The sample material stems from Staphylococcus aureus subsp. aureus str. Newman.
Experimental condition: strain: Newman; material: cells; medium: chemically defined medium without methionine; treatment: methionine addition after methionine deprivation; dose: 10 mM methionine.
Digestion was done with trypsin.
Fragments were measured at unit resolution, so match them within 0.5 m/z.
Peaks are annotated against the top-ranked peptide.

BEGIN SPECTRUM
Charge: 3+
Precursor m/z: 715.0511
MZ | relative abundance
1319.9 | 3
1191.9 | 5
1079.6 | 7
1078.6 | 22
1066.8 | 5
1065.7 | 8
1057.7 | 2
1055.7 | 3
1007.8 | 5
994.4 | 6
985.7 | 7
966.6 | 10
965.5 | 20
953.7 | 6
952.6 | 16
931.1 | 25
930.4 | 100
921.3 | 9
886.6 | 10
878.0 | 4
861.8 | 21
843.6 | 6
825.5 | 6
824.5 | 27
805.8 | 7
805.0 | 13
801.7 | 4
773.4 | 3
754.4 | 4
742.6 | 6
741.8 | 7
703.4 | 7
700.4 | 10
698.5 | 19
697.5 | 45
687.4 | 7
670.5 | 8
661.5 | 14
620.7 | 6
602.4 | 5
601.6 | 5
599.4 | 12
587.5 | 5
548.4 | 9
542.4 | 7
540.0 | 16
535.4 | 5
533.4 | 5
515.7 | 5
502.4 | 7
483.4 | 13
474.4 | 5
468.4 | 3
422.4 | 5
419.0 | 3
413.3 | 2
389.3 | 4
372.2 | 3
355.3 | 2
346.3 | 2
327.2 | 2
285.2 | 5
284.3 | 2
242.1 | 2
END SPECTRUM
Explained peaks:
m/z 285.2: b2
m/z 346.3: y3
m/z 422.4: b3
m/z 483.4: b8²⁺
m/z 533.4: y9²⁺
m/z 535.4: b4
m/z 540.0: b9²⁺
m/z 548.4: y5
m/z 661.5: y6
m/z 754.4: y13²⁺
m/z 805.0: y14²⁺
m/z 824.5: y7
m/z 825.5: y7 iso1
m/z 861.8: y15²⁺
m/z 921.3: y16-H2O²⁺
m/z 930.4: y16²⁺
m/z 952.6: y8
m/z 953.7: y8 iso1
m/z 965.5: b8
m/z 966.6: b8 iso1
m/z 994.4: y17²⁺
m/z 1065.7: y9
m/z 1066.8: y9 iso1
m/z 1078.6: b9
m/z 1079.6: b9 iso1
m/z 1319.9: b11
Proposed sequence: [Carbamidomethyl]-VQHLTAEEIIQYISDAKK
Confidence: probable, 85%
Mods: carbamidomethylation on the N-terminus
Chemical formula: C95H155N25O31
Precursor mass error: -0.3 ppm
Explained intensity: 57%
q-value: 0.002
From protein: 2,3,4,5-tetrahydropyridine-2,6-dicarboxylate N-acetyltransferase (dapH, A6QGU8)
Residues: 2-19
Species: Staphylococcus aureus
Residues the ladder does not order: A6-E8, S14-D15, A16-K18